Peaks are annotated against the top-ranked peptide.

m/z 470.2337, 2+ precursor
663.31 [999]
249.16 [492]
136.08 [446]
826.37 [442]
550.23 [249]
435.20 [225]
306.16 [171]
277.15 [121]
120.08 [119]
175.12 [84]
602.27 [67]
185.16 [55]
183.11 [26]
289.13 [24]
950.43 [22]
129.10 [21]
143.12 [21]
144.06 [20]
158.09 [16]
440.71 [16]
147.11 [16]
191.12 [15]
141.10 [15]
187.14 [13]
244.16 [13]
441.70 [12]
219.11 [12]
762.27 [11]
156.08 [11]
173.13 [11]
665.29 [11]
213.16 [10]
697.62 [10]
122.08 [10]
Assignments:
175.12,y1 +R
306.16,y2 +M
435.20,y3 +E
550.23,y4 +D
663.31,y5 +L
826.37,y6 +Y
277.15,b2 +LY
158.09,y1-NH3
289.13,y2-NH3
249.16,a2
136.08,immonium Y
Suggested sequence: LYLDEMR [almost certain, 99%]
Bond coverage: 6 of 6
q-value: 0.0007
Neutral mass: 938.453 Da

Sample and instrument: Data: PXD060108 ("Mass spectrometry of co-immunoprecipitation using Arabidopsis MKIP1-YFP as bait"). Sample species: Arabidopsis thaliana. Experimental condition: strain: Col-0; extract: anti-YFP co-immunoprecipitate. Digestion protease: trypsin. Data were collected on Q Exactive. Charge deconvolution was applied to those fragments whose charge was readable.